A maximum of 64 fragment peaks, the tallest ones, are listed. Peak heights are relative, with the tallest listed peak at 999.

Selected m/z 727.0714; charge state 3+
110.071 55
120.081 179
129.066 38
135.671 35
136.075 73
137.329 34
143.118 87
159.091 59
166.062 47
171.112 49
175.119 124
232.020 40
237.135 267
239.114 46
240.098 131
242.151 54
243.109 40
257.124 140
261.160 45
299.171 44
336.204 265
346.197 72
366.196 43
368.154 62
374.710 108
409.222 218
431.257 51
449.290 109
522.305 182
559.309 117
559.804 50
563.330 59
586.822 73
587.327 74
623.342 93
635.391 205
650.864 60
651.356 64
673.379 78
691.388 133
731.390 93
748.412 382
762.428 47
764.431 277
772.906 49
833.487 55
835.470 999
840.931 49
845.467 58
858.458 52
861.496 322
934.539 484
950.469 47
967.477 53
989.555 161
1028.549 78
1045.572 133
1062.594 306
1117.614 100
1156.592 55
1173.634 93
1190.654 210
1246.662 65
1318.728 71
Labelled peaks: y1 = 175.119, y3 = 409.222, y4 = 522.305, y5 = 635.391, y6 = 764.431, y7 = 835.470, y8 = 934.539, y9 = 1062.594, y10 = 1190.654, y11 = 1318.728, b2 = 237.135, b3 = 336.204, b4 = 449.290, b5 = 563.330, b6 = 691.388, b6^2+ = 346.197, b7 = 748.412, b7^2+ = 374.710, b8 = 861.496, b8^2+ = 431.257, b9 = 989.555, b10 = 1117.614, b10^2+ = 559.309, b11^2+ = 623.342, b14^2+ = 772.906, y9-NH3 = 1045.572, y10-NH3 = 1173.634, y10-H2O^2+ = 586.822, y11-H2O^2+ = 650.864, y11-NH3^2+ = 651.356, b6-H2O = 673.379, b7-NH3 = 731.390, b7-NH3^2+ = 366.196, int GL-CO = 143.118, int GL = 171.112, int LQ = 242.151, int NQ = 243.109, int QQ = 257.124, int QGL = 299.171, immonium H = 110.071, immonium F = 120.081, y10-H2O^2+ isotope = 587.327
Candidate sequences: {"VHVINQGLQQQVAELLSFR": 0.99}
Mods: none; Elemental formula: C97H159N29O28; Monoisotopic mass: 2178.1909 Da; Protein match: Uncharacterized protein (TGME49_265840, S8G7H9)

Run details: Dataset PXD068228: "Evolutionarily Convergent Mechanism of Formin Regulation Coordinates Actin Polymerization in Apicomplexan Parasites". The specimen is from Toxoplasma gondii ME49. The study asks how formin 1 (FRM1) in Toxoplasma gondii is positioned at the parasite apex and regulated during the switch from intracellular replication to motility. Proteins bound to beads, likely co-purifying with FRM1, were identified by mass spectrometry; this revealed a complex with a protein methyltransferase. Experimental condition: strain: ME49; extract: in-gel tryptic digest. Proteolysis: trypsin. Tandem mass spectra were obtained on Orbitrap Eclipse.